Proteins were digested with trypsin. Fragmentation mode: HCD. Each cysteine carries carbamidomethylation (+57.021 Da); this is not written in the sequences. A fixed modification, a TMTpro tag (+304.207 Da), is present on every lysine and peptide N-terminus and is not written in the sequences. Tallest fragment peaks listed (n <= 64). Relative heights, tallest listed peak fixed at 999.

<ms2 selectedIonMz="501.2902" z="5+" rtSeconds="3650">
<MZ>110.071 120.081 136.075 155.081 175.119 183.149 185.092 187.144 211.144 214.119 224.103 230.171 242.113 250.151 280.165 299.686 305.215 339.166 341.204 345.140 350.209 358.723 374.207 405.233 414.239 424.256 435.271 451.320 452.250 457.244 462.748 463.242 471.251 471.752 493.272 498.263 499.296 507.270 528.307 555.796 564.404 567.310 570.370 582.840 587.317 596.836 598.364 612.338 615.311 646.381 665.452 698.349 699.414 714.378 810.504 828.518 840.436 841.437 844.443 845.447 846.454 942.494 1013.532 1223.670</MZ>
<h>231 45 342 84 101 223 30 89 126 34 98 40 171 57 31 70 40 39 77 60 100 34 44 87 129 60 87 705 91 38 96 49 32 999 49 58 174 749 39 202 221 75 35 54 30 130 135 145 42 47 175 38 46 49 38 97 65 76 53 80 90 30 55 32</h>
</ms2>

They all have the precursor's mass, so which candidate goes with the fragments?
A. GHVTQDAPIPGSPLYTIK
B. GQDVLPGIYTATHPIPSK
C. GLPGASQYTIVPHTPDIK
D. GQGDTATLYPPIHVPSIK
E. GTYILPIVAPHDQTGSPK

GHVTQDAPIPGSPLYTIK, candidate A.

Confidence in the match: 99%
Assignments: imm(H) = 110.071 | imm(Y) = 136.075 | int(PG) = 155.081 | int(PI-28) = 183.149 | int(SP) = 185.092 | int(PI) = 211.144 | int(PGS-18) = 224.103 | int(PGS) = 242.113 | b2(2+) = 250.151 | b3(2+) = 299.686 | tag ion = 305.215 | int(PGSP) = 339.166 | b4-18(2+) = 341.204 | int(TQD) = 345.140 | b4(2+) = 350.209 | int(PLY) = 374.207 | b5-18(2+) = 405.233 | b5(2+) = 414.239 | y1 = 451.320 | int(PIPGS) = 452.250 | b6-18(2+) = 462.748 | b6-17(2+) = 463.242 | b6(2+) = 471.752 | b7-18(2+) = 498.263 | b2 = 499.296 | b7(2+) = 507.270 | b8(2+) = 555.796 | y2 = 564.404 | a3 = 570.370 | b3 = 598.364 | b9(2+) = 612.338 | int(PGSPLY) = 615.311 | y3 = 665.452 | b4 = 699.414 | y4-18 = 810.504 | y4 = 828.518 | b6 = 942.494 | b7 = 1013.532 | b9 = 1223.670